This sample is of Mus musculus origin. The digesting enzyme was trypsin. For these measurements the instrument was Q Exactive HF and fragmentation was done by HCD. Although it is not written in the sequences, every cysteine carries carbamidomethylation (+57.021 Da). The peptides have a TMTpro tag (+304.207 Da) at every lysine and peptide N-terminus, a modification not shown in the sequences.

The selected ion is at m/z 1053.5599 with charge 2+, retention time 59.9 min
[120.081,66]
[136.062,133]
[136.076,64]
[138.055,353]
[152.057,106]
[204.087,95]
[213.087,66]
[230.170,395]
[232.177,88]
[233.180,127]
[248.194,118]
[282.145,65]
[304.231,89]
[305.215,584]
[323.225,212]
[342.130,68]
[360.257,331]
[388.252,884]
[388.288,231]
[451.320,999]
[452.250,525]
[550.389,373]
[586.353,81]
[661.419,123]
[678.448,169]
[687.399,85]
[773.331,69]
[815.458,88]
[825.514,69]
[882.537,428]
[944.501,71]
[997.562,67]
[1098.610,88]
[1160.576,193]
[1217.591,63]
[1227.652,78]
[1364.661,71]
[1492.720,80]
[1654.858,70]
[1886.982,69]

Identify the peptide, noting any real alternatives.
1) M[+15.9949]PTTQETDGFQVK	99%

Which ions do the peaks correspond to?
120.081: imm(F); 305.215: cleaved tag; 451.320: y1; 452.250: b1; 550.389: y2; 586.353: b3-CH4SO; 661.419: y3-NH3; 678.448: y3; 687.399: b4-CH4SO; 815.458: b5-CH4SO; 825.514: y4; 882.537: y5; 944.501: b6-CH4SO; 997.562: y6; 1098.610: y7; 1160.576: b8-CH4SO; 1217.591: b9-CH4SO; 1227.652: y8; 1364.661: b10-CH4SO; 1492.720: b11-CH4SO; 1654.858: y12

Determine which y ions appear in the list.
y1, y2, y3, y4, y5, y6, y7, y8 and y12.

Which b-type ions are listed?
b1.

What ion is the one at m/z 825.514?
The peak at m/z 825.514 is y4: the last 4 residues (FQVK), charge 1+.